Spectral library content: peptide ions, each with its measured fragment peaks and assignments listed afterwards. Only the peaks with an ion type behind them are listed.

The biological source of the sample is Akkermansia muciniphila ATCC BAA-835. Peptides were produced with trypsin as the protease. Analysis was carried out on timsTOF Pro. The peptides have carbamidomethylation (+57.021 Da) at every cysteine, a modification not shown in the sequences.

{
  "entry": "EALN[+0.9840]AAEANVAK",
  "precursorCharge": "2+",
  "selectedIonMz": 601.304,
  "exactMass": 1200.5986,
  "ms2": [[201.0873,57,"b2"],[218.1500,49,"y2"],[296.1586,60,"b3-H2O"],[300.1537,45,"internal ALN[+0.9840]"],[411.1875,336,"b4-H2O"],[429.1970,153,"b4"],[431.2590,88,"y4"],[482.2239,131,"b5-H2O"],[500.2351,90,"b5"],[501.2609,98,"y10^2"],[502.2941,285,"y5"],[528.2780,36,"y11-NH3^2"],[536.7764,79,"y11^2"],[553.2610,178,"b6-H2O"],[571.2645,82,"b6"],[613.3337,95,"y6-H2O"],[631.3382,730,"y6"],[682.3041,79,"b7-H2O"],[700.3131,97,"b7"],[702.3765,999,"y7"],[773.4103,604,"y8"],[888.4384,752,"y9"],[983.5108,78,"y10-H2O"],[1001.5196,270,"y10"],[1038.4738,46,"b11-NH3"]]
}
Probability correct: 99%

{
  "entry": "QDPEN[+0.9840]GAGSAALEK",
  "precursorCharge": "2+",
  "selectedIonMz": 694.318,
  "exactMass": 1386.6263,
  "ms2": [[227.1048,45,"internal PE"],[244.0945,16,"b2"],[324.1163,60,"b3-NH3"],[342.1308,15,"internal DPE"],[389.2444,28,"y3"],[452.1784,13,"b4-H2O"],[453.1628,47,"b4-NH3"],[470.1818,17,"b4"],[563.7713,37,"y12-H2O^2"],[618.3428,17,"y6"],[621.2867,14,"y13-H2O^2"],[625.2187,14,"b6-NH3"],[642.2363,23,"b6"],[675.3607,151,"y7"],[713.2690,13,"b7"],[746.4048,80,"y8"],[803.4290,88,"y9"],[901.4370,14,"y10-NH3"],[910.3381,20,"b10-H2O"],[918.4578,126,"y10"],[1047.5092,16,"y11"],[1126.5377,96,"y12-H2O"],[1144.5461,999,"y12"],[1259.5737,78,"y13"],[1387.6321,676,"precursor"]]
}
Probability correct: 99%

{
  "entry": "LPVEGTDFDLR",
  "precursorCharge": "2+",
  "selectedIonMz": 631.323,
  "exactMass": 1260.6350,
  "ms2": [[229.1194,16,"internal VE"],[271.1750,12,"y2-NH3"],[288.2026,199,"y2"],[310.2092,16,"b3"],[439.2509,33,"b4"],[526.2606,18,"y9^2"],[550.2986,32,"y4"],[565.7803,27,"y10-H2O^2"],[599.2659,35,"internal PVEGTD"],[622.3163,12,"precursor-H2O^2"],[665.3213,43,"y5"],[712.3528,19,"b7"],[806.3745,13,"y7-NH3"],[823.3939,174,"y7"],[934.4185,32,"y8-H2O"],[952.4337,110,"y8"],[974.4527,23,"b9"],[1051.5094,127,"y9"],[1148.5546,764,"y10"],[1261.6400,999,"precursor"]]
}
Probability correct: 99%